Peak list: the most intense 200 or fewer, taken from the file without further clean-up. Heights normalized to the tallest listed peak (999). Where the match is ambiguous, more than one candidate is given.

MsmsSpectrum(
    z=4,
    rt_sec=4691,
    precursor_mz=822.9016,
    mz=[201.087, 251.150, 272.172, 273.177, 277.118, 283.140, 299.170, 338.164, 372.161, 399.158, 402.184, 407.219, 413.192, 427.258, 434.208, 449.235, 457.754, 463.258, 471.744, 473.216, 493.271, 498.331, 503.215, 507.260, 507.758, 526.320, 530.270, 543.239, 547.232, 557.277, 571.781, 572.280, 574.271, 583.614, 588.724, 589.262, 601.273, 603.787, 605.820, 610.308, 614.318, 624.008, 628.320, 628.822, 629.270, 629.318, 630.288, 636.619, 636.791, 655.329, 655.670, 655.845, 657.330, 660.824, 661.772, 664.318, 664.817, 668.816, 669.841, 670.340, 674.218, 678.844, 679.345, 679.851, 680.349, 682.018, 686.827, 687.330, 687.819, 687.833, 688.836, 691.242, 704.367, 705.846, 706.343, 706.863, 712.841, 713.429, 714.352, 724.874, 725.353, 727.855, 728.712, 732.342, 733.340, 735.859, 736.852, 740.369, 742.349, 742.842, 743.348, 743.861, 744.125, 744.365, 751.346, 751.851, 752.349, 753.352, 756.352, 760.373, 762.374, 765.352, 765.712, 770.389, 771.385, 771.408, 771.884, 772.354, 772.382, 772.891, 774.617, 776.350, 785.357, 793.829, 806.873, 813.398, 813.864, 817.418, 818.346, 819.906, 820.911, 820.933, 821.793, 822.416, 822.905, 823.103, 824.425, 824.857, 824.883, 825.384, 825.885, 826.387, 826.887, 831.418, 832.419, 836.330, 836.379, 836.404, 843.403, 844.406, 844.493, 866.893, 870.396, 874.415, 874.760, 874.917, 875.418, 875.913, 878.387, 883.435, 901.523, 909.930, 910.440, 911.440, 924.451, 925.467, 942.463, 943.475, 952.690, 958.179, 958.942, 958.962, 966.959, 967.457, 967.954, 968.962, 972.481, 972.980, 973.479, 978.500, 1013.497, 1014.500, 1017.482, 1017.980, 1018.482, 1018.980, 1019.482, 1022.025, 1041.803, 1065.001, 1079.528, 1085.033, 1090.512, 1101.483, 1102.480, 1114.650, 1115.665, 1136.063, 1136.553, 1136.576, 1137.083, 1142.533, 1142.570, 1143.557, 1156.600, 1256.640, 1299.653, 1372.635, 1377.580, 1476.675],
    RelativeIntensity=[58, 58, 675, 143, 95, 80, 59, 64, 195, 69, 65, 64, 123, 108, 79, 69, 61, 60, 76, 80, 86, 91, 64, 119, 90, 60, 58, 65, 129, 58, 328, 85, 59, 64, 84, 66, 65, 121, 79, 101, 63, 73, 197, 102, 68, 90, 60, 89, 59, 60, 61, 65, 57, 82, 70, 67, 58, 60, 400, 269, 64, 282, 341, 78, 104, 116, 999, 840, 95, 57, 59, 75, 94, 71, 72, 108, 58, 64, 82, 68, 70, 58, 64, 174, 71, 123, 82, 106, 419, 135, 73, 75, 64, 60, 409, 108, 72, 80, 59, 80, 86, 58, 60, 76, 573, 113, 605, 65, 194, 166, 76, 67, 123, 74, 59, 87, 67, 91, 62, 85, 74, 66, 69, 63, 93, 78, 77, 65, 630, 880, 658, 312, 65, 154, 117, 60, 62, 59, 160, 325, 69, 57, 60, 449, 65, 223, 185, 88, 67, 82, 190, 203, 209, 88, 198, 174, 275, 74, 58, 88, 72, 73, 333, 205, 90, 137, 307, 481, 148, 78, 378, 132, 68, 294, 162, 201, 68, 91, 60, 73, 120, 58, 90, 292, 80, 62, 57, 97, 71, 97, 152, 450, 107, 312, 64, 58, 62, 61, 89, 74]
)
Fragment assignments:
| m/z | ion |
|---|---|
| 272.172 | y2 |
| 547.232 | y4 |
| 732.342 | y5 |
| 831.418 | y6 |
| 1090.512 | y8 |
| 402.184 | y9(3+) |
| 1372.635 | y11 |
| 686.827 | y11(2+) |
| 751.346 | y12(2+) |
| 824.883 | y13(2+) |
| 874.415 | y14(2+) |
| 909.930 | y15(2+) |
| 966.959 | y16(2+) |
| 1017.482 | y17(2+) |
| 372.161 | b3 |
| 629.270 | b5 |
| 742.349 | b6 |
| 843.403 | b7 |
| 942.463 | b8 |
| 471.744 | b8(2+) |
| 1013.497 | b9 |
| 507.260 | b9(2+) |
| 1142.533 | b10 |
| 571.781 | b10(2+) |
| 628.320 | b11(2+) |
| 678.844 | b12(2+) |
| 735.859 | b13(2+) |
| 771.385 | b14(2+) |
| 820.933 | b15(2+) |
| 958.962 | b17(2+) |
| 813.398 | y6-18 |
| 473.216 | y7-17(2+) |
| 1065.001 | y18-18(2+) |
| 825.384 | b7-18 |
| 413.192 | b7-18(2+) |
| 924.451 | b8-18 |
| 669.841 | b12-18(2+) |
| 762.374 | b14-18(2+) |
| 601.273 | a5 |
| 714.352 | a6 |
| 822.905 | p(4+) |
| 201.087 | int(AE) |
| 277.118 | int(FE) |
| 283.140 | int(PAN) |
| 273.177 | y2 iso1 |
| 507.758 | b9(2+) iso1 |
| 572.280 | b10(2+) iso1 |
| 628.822 | b11(2+) iso1 |
| 670.340 | b12-18(2+) iso1 |
| 679.345 | b12(2+) iso1 |
| 679.851 | b12(2+) iso2 |
| 680.349 | b12(2+) iso3 |
| 687.330 | y11(2+) iso1 |
| 687.833 | y11(2+) iso2 |
| 733.340 | y5 iso1 |
| 743.348 | b6 iso1 |
| 751.851 | y12(2+) iso1 |
| 752.349 | y12(2+) iso2 |
| 771.884 | b14(2+) iso1 |
| 772.382 | b14(2+) iso2 |
| 772.891 | b14(2+) iso3 |
| 826.387 | b7-18 iso1 |
| 832.419 | y6 iso1 |
| 874.917 | y14(2+) iso1 |
| 875.418 | y14(2+) iso2 |
| 875.913 | y14(2+) iso3 |
| 943.475 | b8 iso1 |
| 967.457 | y16(2+) iso1 |
| 967.954 | y16(2+) iso2 |
| 1014.500 | b9 iso1 |
Matches:
1. AYHEQLTVAEITNAVFEPANQMVK(cam)C(cam)DPR [probable]
PTMs: carbamidomethylation on K24 and carbamidomethylation on C25
Intensity explained: 55%
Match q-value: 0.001
Neutral mass: 3287.577 Da
Order not shown by the fragments: A1-H3, E4-Q5, P18-A19, Q21-M22, C25-D26, P27-R28

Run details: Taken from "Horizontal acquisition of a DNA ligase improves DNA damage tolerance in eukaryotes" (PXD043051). The origin of the sample is Adineta vaga. Sample conditions: material: whole animal soluble protein extract. The digesting enzyme was trypsin. Acquisition was done on timsTOF Pro.